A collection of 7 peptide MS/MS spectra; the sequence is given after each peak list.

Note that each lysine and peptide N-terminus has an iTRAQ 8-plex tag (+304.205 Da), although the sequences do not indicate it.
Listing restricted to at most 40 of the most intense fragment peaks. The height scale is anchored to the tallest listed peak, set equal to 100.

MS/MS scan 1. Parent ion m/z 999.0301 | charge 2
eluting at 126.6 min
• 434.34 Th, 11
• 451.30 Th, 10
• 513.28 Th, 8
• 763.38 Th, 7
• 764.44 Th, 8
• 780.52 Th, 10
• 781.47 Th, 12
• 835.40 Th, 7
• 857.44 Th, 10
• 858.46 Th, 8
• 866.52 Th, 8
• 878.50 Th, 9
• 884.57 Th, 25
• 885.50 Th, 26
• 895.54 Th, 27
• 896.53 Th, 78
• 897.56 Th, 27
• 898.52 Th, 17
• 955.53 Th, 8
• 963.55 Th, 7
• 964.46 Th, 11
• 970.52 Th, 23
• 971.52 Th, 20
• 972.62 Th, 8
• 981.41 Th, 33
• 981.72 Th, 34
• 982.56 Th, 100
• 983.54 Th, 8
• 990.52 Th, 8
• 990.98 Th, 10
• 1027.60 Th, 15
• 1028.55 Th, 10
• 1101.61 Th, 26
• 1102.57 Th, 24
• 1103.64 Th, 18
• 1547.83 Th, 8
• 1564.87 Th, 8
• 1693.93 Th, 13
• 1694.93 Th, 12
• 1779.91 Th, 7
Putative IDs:
1. EFFEIMPNYAK	confident, 99%
PTMs: only the fixed ones; Formula: C80[13C]14H141N19[15N]2O24S; Residues whose order the peaks leave open: E1-E4, P7-A10
Peaks accounted for: b(1) or y(1)-NH3 434.34, y(1) 451.30, y(4)-H2O 781.47, b(4) 857.44, y(5)-H2O 878.50, y(5) 896.53, y(5) iso1 897.56, b(5) 970.52, precursor-NH3++ 990.98, y(6) 1027.60, y(6) iso1 1028.55, b(6) 1101.61

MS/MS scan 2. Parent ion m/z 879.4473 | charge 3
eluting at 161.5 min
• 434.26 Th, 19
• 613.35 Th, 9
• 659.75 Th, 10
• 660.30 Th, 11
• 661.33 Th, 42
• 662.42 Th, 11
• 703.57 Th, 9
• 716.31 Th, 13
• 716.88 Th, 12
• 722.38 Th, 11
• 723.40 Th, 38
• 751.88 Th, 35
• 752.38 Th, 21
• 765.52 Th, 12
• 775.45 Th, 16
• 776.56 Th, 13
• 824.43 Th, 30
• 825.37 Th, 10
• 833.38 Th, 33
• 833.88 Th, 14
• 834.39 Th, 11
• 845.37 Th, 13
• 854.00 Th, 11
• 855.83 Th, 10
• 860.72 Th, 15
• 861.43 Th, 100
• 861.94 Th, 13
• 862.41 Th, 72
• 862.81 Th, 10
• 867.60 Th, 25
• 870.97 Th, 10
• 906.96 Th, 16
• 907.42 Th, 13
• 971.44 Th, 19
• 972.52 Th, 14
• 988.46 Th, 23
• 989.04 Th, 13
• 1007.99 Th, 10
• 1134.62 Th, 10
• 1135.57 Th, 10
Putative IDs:
1. EPM[+15.9949]IGVNQELAYFYPELFR	probable, 90%
PTMs: oxidation on M3; Formula: C116[13C]7H182N27[15N]O34S; Residues whose order the peaks leave open: P2-V6, N7-L10, P15-R19
Peaks accounted for: b(1) 434.26, y(10)++ or b(9)++ 659.75, y(5) 661.33, y(5) iso1 662.42, b(10)++ 716.31, b(11)++ 751.88, y(6) 824.43, y(6) iso1 825.37, b(12)++ 833.38, y(13)++ 845.37, b(13)++ 906.96, y(7) 971.44, y(7) iso1 972.52, b(14)++ 988.46, y(8) 1134.62

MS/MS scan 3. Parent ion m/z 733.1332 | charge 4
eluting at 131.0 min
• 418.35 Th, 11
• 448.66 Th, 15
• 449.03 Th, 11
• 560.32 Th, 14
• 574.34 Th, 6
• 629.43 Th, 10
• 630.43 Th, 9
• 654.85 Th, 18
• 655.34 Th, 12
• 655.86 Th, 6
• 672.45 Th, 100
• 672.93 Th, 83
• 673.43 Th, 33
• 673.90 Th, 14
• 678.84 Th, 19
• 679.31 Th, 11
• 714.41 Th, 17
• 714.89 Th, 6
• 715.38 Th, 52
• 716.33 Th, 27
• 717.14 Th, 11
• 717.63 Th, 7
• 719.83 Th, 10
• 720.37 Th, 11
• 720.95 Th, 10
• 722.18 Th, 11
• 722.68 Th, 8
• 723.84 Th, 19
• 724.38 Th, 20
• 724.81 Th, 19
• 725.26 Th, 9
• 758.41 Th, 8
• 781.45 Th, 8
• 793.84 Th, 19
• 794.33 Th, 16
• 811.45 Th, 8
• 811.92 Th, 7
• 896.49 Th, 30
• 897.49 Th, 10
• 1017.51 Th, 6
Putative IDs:
1. IYAEDPSNNFMPVAGPLVHLSTPR	probable, 90%
PTMs: only the fixed ones; Formula: C125[13C]7H205N34[15N]O38S; Residues whose order the peaks leave open: Y2-E4, P6-N9, F10-M11, P12-V13, A14-R24
Peaks accounted for: b(1) 418.35, y(11)++ 574.34, y(13)++ 672.45, y(19)+++ 678.84, b(4) 781.45, y(15)++ 811.45, b(5) 896.49, b(5) iso1 897.49, y(19)++ 1017.51

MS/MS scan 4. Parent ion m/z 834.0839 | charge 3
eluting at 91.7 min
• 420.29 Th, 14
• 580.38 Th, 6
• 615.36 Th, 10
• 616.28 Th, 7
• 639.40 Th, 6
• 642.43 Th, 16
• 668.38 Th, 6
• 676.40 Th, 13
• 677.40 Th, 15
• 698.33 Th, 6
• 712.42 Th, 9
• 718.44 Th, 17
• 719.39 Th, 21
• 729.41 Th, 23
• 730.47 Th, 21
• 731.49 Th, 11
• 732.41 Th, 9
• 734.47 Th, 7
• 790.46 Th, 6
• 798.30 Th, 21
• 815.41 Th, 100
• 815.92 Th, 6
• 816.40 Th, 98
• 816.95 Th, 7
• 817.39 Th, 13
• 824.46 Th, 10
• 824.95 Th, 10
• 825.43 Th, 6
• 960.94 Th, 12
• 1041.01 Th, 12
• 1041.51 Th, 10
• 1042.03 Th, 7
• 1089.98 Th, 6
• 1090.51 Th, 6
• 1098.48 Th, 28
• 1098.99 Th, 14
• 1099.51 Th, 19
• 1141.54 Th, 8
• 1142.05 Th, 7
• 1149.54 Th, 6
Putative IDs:
1. DAINQGMDEELERDEK	probable, 90%
PTMs: only the fixed ones; Formula: C89[13C]14H170N28[15N]2O39S; Residues whose order the peaks leave open: A2-N4, Q5-D8, E9-D14, E15-K16
Peaks accounted for: b(1) 420.29, y(2) 580.38, y(8)++ 676.40, y(3)-H2O 677.40, b(4) 718.44, y(10)-H2O++ 790.46, b(14)++ 960.94, y(15)++ 1041.01, b(8) 1149.54

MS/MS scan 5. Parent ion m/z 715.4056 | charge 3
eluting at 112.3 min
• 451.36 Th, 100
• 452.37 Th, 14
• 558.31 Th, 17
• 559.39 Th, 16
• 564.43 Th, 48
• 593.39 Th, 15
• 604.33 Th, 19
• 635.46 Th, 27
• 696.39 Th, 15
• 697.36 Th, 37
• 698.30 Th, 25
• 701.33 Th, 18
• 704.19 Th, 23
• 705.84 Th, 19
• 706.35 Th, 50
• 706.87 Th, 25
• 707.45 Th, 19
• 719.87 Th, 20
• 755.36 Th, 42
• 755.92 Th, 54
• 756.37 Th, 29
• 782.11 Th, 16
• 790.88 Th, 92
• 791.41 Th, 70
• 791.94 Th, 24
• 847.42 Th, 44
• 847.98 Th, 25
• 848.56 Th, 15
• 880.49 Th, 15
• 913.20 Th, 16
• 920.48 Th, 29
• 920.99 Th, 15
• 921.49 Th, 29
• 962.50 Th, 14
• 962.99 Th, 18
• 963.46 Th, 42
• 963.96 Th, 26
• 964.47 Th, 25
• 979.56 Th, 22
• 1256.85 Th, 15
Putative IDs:
1. EAVLYVDSQEAALK	confident, 99%
PTMs: only the fixed ones; Formula: C82[13C]14H158N22[15N]2O30; Residues whose order the peaks leave open: E1-V3, L4-Y5, D7-S8, Q9-E10
Peaks accounted for: y(1) 451.36, y(1) iso1 452.37, y(2) 564.43, b(3) 604.33, y(3) 635.46, y(4) 706.35, b(10)++ 719.87, b(11)++ 755.36, b(12)-H2O++ 782.11, b(12)++ 790.88, b(13)++ 847.42, b(5) 880.49, y(6) 963.46, b(6) 979.56

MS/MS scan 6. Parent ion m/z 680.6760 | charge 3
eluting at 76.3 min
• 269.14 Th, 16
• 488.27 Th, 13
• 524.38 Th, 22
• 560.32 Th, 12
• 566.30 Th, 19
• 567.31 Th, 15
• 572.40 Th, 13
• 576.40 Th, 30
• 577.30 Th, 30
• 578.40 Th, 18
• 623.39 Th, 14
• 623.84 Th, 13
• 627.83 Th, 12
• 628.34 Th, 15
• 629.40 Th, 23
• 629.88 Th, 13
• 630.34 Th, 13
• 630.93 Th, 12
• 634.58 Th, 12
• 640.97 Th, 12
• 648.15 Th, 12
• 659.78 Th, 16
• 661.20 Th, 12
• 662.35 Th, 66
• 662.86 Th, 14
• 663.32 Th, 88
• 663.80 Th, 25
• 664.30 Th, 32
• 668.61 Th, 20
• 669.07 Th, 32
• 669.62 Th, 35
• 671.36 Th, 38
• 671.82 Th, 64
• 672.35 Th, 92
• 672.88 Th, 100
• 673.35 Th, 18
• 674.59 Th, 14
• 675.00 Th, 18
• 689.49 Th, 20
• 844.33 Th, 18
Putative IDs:
1. TVAIYSEQDTGQMHR	probable, 90%
PTMs: only the fixed ones; Formula: C79[13C]7H138N25[15N]O29S; Residues whose order the peaks leave open: T1-A3, Y5-Q8, D9-T10, G11-R15
Peaks accounted for: b(3) 576.40, y(5) 628.34, precursor-H2O+++ 675.00, b(4) 689.49, y(7) 844.33

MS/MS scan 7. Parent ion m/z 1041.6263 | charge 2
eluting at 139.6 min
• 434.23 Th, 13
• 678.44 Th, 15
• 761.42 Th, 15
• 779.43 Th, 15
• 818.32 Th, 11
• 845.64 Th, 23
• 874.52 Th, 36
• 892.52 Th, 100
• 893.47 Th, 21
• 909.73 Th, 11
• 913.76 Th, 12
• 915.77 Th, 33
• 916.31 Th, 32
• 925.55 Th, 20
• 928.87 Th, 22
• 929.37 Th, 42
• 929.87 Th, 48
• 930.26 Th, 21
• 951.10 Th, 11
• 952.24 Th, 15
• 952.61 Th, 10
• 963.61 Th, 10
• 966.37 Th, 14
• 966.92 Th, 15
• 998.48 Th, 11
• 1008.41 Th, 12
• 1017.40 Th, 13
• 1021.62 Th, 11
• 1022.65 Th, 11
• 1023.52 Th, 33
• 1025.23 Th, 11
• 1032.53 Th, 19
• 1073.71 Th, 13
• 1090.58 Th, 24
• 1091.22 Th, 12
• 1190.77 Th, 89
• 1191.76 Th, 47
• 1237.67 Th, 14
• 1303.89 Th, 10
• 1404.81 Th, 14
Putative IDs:
1. EMLTLPTFPVVVK	confident, 99%
PTMs: only the fixed ones; Formula: C84[13C]14H164N20[15N]2O24S; Residues whose order the peaks leave open: M2-L3, P6-T7, P9-K13
Peaks accounted for: b(1) 434.23, b(3) 678.44, b(4)-H2O 761.42, b(4) 779.43, y(5) 845.64, b(5)-H2O 874.52, b(5) 892.52, b(5) iso1 893.47, precursor-H2O++ 1032.53, b(7) 1090.58, y(8) 1190.77, y(8) iso1 1191.76, b(8) 1237.67, y(9) 1303.89, y(10) 1404.81

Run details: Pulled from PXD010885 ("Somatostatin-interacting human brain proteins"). Taxon: Homo sapiens. Recorded for this sample: material: brain frontal lobe extract; clinical group: non-dementia postmortem; extract: streptavidin affinity capture eluate with biotinylated somatostatin peptide baits; mixed baits: SST28, SST14, SST14Δ7–10 control. The proteins were cleaved with trypsin. Fragment spectra were generated by CID and measured on Orbitrap Fusion ETD. Fragment masses are of low resolution, good to about 0.5 m/z.